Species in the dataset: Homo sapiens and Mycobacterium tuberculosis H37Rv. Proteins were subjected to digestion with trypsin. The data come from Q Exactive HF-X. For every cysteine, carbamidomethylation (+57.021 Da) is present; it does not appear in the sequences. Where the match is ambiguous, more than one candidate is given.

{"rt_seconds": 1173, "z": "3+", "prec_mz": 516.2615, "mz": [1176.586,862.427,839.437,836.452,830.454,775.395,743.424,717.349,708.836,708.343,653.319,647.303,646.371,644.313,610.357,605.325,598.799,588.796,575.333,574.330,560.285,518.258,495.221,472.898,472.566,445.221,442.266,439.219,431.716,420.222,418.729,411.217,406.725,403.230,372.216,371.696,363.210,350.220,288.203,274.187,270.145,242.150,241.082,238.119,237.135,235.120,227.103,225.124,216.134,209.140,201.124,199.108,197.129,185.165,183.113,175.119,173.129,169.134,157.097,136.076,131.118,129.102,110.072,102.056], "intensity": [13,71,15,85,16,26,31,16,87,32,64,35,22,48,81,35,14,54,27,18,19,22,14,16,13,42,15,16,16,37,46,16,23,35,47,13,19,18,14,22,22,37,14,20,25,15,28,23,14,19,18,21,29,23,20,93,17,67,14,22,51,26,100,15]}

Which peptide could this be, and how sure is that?
IQEGSGLSKEDIDR
How sure: 99%

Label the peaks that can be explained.
102.056 (Imm-E), 175.119 (y1+), 225.124 (b2-NH3+), 242.150 (b2+), 403.230 (y3+), 431.716 (y7++), 518.258 (y4+), 560.285 (y10++), 588.796 (y11++), 644.313 (y12-H2O++), 647.303 (y5+), 653.319 (y12++), 708.343 (y13-H2O++), 708.836 (y13-NH3++), 717.349 (y13++), 775.395 (y6+), 862.427 (y7+), 1176.586 (y11+)

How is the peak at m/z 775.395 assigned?
Ion y6+ is the peak at m/z 775.395: the last 6 residues (KEDIDR), charge 1+.

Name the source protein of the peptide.
Chaperone protein DnaK (dnaK, P9WMJ9, Mycobacterium tuberculosis), residues 475 to 488.

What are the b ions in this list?
b2.

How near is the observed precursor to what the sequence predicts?
Theory gives m/z 516.2618; the error is then -0.5 ppm.